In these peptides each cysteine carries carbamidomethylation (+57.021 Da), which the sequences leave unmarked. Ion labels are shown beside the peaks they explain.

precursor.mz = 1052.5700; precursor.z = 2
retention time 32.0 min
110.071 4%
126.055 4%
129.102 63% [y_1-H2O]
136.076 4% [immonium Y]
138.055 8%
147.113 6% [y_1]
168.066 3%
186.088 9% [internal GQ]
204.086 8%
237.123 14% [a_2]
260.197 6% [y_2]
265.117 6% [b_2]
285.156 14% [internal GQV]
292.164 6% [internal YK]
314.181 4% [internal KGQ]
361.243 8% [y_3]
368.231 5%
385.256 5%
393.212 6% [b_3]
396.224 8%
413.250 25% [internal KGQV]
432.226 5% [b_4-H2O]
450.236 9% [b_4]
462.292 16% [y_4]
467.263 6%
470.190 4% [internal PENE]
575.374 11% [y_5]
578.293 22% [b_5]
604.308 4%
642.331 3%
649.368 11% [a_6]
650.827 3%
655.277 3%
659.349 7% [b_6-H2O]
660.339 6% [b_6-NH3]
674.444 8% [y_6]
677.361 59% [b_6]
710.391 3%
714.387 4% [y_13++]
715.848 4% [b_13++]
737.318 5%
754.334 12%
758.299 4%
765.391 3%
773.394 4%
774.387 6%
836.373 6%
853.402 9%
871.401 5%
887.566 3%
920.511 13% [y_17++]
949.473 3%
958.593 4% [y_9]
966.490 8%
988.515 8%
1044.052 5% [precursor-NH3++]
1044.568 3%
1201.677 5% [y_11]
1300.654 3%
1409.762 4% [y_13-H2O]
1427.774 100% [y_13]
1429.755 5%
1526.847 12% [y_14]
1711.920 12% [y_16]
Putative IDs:
- TYKGQVPENEANVVITTLK (confidence 0.99)
Chemical formula: C93H154N24O31; Precursor error: +2.0 ppm; Intensity explained: 76%

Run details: The sample is from Homo sapiens. Sample conditions: material: urine; clinical group: healthy; extract: protein fraction (ultrafiltration retentate, digested); fraction: fraction 6; method: LC-MS/MS, Q Exactive. MS/MS fragmentation: HCD.